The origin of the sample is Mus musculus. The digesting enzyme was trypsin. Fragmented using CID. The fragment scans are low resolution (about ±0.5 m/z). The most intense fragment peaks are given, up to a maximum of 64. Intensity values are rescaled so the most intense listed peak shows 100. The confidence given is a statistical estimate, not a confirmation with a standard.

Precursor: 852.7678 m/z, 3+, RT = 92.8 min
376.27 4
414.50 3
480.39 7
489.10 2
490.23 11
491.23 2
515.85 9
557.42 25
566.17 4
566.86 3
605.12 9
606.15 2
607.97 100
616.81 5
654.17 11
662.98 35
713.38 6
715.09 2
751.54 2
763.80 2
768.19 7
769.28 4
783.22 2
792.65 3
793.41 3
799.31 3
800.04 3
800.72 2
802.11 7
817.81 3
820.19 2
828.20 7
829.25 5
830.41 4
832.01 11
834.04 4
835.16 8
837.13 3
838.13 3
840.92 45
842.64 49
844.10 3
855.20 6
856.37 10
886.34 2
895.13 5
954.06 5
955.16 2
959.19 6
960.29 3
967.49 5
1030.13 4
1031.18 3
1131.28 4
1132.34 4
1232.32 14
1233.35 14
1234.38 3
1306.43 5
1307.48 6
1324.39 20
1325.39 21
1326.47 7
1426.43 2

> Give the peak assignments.
* 490.23 = y_2 +NK(tmt)
* 605.12 = y_3 +D
* 768.19 = y_4 +Y
* 855.20 = y_5 +S
* 1324.39 = y_10
* 662.98 = y_10++
* 713.38 = y_11++ +T
* 763.80 = y_12++ +T
* 799.31 = y_13++ +A
* 489.10 = b_3 +(tmt)-AST
* 715.09 = b_5 +PE
* 828.20 = b_6 +I
* 959.19 = b_7 +M
* 515.85 = b_8++ +A
* 1131.28 = b_9 +T
* 1232.32 = b_10 +T
* 837.13 = y_5-H2O
* 1306.43 = y_10-H2O
* 607.97 = b_10-H2O++
* 1426.43 = b_12-H2O
* 792.65 = b_14-H2O++
* 842.64 = b_15-H2O++
* 654.17 = y_10-NH3++ or y_10-H2O++
* 491.23 = y_2 iso1
* 606.15 = y_3 iso1
* 769.28 = y_4 iso1
* 829.25 = b_6 iso1
* 960.29 = b_7 iso1
* 1233.35 = b_10 iso1

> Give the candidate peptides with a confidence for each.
{"(tmt)-ASTPEIMATTPDGTVSYDNK(tmt)": "almost certain, 99%"}

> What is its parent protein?
Protein furry homolog (Fry, E9Q8I9), residues 938 to 957.

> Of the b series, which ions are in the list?
b3, b5, b6, b7, b8, b9 and b10.